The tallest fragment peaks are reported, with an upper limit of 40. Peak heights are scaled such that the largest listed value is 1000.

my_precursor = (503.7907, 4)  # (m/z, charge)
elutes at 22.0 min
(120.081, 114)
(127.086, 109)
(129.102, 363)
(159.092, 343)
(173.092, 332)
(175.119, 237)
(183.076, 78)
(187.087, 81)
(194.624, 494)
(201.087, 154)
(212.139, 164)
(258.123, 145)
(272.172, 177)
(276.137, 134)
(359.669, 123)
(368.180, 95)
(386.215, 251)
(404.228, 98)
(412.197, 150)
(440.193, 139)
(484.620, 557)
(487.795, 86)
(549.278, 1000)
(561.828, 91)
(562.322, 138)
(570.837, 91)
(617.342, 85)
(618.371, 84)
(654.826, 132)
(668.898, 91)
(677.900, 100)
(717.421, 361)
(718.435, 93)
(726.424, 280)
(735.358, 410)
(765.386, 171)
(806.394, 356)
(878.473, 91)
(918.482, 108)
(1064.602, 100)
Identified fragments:
| m/z | ion |
|---|---|
| 175.12 | y1 +R |
| 194.62 | y3^2 +GR |
| 570.84 | y10^2 |
| 677.90 | y12^2 +TI |
| 726.42 | y13^2 +P |
| 484.62 | y13^3 |
| 276.14 | b2 +M[+15.9949]K |
| 561.83 | y10-18^2 |
| 562.32 | y10-17^2 |
| 618.37 | y11-18^2 |
| 668.90 | y12-18^2 |
| 717.42 | y13-18^2 |
| 212.14 | b2-64 |
| 487.80 | precursor-64^4 |
Rank 1: M[+15.9949]KTALPTIGIRPTIDGRR, probability 90%
Mods: oxidation on M1
Mass error: -1.2 ppm
Intensity explained: 35%
Bonds covered: 6 of 17
Protein: L-fucose isomerase (fucI, B2UN39)
Species: Akkermansia muciniphila
Observed mass: 2011.134 Da
Order not shown by the fragments: M1-K2, T3-L5, T7-I8, G9-D15, G16-R17
Looks chimeric with: EAAWYNPR, charge 2, m/z 503.74; its peaks: b2 201.09, y2 272.17, y3 386.22, y4 549.28, y5 735.36, y6 806.39

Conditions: This sample is of Akkermansia muciniphila ATCC BAA-835 origin. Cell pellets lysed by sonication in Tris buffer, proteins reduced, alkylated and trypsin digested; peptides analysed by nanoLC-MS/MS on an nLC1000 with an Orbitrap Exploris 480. Sample conditions: strain: MucT (ATCC BAA-835); material: cells; medium: basal medium; treatment: vehicle control; time: 21 h. Enzyme: trypsin. The measurements used Orbitrap Exploris 480 as the mass spectrometer and HCD for fragmentation.